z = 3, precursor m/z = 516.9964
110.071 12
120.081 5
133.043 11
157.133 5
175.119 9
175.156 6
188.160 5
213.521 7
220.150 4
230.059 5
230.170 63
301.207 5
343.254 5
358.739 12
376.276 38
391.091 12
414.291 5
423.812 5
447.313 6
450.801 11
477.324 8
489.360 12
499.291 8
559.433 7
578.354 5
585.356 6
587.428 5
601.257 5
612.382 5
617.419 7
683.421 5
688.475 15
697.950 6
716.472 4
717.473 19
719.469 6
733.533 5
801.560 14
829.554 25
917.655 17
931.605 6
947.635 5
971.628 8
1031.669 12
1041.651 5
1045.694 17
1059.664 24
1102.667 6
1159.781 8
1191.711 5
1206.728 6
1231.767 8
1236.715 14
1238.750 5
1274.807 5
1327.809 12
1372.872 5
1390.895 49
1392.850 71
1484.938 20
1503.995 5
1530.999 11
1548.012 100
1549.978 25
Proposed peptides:
#1 (tmt)-K(tmt)EIC(cam)IAK(tmt), 0.40
#2 (tmt)-IK(tmt)EAAMAK(tmt), 0.20
#3 another sequence or form, 0.40
Neutral mass: 1547.967 Da
Peak labels for the first candidate:
  376.276 y(1)
  447.313 y(2)
  587.428 b(1)
  716.472 b(2)
  358.739 b(2)(2+)
  829.554 b(3)
  1102.667 b(5)
  578.354 b(6)-H2O(2+)
  559.433 a(1)
  688.475 a(2)
  801.560 a(3)
  133.043 imm C(cam)
  230.170 tag ion

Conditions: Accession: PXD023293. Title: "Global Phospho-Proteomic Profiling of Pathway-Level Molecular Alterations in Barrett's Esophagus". The sample material stems from Homo sapiens. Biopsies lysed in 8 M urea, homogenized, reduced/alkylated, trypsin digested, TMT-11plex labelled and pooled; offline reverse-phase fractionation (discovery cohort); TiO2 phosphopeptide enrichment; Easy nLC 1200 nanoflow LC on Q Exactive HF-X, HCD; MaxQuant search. Sample details: material: esophageal biopsy; multiplexed: Barrett's esophagus, paired adjacent normal and non-Barrett's control biopsies. Proteolysis was carried out with trypsin. Spectrometer: Q Exactive HF-X. These are deconvoluted peaks, so an ion of higher charge, the precursor included, can appear at its 1+ m/z.